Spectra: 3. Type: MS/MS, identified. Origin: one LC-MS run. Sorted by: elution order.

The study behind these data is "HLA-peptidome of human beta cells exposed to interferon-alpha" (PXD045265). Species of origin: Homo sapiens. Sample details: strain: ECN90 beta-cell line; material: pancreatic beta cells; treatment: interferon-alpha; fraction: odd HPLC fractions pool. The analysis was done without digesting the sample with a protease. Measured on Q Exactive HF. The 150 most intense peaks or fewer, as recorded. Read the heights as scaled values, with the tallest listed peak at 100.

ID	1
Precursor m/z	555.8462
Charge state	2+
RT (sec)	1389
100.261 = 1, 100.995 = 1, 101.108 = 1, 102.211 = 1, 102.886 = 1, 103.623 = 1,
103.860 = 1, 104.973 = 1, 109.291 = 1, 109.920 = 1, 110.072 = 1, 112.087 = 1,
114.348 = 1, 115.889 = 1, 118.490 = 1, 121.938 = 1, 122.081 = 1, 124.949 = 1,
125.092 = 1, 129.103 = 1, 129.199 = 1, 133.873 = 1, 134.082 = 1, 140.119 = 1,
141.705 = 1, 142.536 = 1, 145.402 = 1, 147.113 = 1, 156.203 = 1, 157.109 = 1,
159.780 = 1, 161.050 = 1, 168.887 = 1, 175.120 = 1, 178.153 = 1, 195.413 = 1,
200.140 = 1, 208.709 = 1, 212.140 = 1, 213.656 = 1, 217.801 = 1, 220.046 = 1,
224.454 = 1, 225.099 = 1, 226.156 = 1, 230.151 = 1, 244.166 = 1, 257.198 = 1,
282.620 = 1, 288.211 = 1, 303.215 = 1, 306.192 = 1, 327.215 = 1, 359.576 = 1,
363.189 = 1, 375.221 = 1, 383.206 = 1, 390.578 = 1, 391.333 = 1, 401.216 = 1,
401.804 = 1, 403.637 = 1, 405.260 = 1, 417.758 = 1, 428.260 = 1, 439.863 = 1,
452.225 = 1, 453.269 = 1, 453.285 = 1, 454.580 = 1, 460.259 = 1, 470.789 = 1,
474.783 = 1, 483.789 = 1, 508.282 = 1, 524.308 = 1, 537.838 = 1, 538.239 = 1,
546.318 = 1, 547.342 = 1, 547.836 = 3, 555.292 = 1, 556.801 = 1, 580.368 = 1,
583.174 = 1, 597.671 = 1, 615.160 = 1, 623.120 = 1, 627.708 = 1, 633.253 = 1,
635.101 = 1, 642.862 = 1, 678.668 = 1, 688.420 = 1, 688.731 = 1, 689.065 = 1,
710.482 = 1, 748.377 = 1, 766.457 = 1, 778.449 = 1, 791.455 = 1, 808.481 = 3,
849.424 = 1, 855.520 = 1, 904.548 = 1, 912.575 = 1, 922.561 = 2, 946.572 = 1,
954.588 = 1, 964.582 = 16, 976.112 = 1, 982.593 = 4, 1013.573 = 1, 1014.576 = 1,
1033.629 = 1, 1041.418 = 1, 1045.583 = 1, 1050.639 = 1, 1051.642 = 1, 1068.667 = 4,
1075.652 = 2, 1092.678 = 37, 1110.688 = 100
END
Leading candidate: RVAPRLDRK 90%
Calculated mass: 1109.6782 Da | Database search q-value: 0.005 | Protein match: E3 ubiquitin-protein ligase TRIP12 (TRIP12, Q14669)
Fragment assignments:
ion	m/z
prec	1110.688
b8	964.582
b7	808.481
b8-H2O	946.572
y2	303.215
y1-H2O	129.103
prec-NH3 2+	547.342
b7-NH3	791.455
y8	954.588
y6-H2O	766.457
y7	855.520
b5	580.368
y3-NH3	401.216
b3	327.215
y1	147.113
imm. R-NH3	112.087
y7 2+	428.260
imm. K	101.108

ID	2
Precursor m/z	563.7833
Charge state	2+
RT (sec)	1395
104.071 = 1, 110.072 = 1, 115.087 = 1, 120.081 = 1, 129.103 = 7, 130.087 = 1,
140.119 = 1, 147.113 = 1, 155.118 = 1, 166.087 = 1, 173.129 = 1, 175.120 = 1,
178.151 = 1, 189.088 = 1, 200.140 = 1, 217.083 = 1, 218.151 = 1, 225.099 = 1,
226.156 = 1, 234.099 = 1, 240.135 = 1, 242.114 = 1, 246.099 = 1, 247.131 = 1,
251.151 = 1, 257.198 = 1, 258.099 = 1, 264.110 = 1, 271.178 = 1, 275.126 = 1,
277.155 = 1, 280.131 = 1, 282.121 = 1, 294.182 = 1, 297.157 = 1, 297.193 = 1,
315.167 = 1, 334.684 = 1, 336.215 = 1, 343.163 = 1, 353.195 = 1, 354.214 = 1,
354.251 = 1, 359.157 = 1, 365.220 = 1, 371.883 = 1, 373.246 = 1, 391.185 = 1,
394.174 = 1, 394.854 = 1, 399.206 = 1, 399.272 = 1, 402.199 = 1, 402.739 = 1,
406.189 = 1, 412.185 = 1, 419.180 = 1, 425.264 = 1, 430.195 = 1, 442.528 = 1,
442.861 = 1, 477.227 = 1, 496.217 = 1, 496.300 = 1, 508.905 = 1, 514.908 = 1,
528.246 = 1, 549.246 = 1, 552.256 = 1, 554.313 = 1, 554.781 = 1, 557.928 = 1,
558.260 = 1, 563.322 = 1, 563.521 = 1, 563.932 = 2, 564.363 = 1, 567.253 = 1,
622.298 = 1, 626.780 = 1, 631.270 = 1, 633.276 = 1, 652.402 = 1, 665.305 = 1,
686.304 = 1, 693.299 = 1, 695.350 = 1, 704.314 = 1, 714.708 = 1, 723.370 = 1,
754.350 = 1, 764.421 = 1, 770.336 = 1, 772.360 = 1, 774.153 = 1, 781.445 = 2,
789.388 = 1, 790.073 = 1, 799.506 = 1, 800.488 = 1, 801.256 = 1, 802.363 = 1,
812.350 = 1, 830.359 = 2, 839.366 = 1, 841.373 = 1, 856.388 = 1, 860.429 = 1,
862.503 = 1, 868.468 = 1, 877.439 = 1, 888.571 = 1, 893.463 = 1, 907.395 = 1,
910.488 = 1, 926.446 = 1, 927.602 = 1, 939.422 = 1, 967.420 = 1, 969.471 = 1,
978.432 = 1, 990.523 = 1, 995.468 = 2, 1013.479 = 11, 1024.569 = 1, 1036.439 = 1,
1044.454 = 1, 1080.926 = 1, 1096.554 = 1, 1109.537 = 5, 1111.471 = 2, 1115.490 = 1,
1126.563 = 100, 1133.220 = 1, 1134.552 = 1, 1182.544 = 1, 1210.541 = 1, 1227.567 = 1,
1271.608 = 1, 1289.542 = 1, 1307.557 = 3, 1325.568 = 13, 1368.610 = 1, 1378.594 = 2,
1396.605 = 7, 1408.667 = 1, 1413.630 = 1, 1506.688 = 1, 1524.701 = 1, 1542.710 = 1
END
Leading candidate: SEEERAHRL 90%
Calculated mass: 1125.5527 Da | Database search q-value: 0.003 | Protein match: Bromodomain-containing protein 2 (BRD2, P25440)
Fragment assignments:
ion	m/z
prec	1126.563
y6	781.445
b8	995.468
y7	910.488
imm. H	110.072
y5	652.402
b8-NH3	978.432
y7-NH3	893.463
prec-H2O 2+	554.781
b7	839.366
y4	496.300
b2	217.083
b5	631.270
a2	189.088
y3	425.264
y6-NH3	764.421
y4-NH3 2+	240.135
y2-NH3	271.178

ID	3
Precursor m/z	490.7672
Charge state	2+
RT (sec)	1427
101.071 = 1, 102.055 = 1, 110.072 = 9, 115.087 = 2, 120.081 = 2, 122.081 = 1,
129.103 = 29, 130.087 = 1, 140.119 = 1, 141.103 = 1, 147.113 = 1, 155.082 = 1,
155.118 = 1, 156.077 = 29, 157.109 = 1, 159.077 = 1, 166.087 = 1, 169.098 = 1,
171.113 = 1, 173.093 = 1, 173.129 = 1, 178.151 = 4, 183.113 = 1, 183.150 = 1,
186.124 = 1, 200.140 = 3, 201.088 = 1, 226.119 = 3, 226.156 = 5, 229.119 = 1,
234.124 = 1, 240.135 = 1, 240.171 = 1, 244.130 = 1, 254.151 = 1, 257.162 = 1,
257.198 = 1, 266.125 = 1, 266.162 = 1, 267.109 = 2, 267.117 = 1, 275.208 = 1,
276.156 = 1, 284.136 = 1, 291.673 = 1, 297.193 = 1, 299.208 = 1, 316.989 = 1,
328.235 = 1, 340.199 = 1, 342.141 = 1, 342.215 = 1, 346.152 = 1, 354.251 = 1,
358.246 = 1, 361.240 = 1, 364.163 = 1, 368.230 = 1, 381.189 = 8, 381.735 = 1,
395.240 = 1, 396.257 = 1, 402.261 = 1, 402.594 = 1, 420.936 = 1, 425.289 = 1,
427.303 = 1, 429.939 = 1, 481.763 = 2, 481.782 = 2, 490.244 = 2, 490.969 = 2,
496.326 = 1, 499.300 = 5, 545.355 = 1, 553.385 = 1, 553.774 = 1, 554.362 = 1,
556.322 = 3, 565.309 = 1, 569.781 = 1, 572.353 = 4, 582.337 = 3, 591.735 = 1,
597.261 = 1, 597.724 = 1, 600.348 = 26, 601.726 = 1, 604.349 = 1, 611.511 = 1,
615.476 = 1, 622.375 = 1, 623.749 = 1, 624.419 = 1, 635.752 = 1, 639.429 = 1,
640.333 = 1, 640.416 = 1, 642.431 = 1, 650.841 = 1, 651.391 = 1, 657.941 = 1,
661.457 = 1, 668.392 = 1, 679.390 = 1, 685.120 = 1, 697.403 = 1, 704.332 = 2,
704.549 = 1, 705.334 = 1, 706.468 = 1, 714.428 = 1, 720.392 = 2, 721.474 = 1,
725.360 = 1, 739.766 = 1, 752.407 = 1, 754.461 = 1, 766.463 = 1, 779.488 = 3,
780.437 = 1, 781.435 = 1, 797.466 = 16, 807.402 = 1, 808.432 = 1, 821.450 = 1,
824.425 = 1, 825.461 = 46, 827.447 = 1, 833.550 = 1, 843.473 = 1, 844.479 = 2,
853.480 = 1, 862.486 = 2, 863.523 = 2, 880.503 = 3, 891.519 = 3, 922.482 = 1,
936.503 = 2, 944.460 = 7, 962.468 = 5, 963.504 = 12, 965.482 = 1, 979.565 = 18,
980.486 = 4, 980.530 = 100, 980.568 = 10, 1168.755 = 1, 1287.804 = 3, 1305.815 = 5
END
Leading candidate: RVSGVTPQH 90%
Calculated mass: 979.5199 Da | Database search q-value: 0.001 | Protein match: Interferon-stimulated gene 20 kDa protein (ISG20, Q96AZ6)
Fragment assignments:
ion	m/z
prec	980.530
b8	825.461
y1	156.077
b6	600.348
a8	797.466
imm. H	110.072
y3	381.189
b5	499.300
a6	572.353
b6-H2O	582.337
int VSG-H2O	226.119
prec-H2O 2+	481.763
y2-NH3	267.109
b8-NH3	808.432
y3-NH3	364.163
y7	725.360
y2	284.136
b7-H2O 2+	340.199
y8-NH3	807.402
int VSG	244.130
b6-H2O 2+	291.673
b7	697.403
imm. Q	101.071
b7-H2O	679.390
y8	824.425
y2-H2O	266.125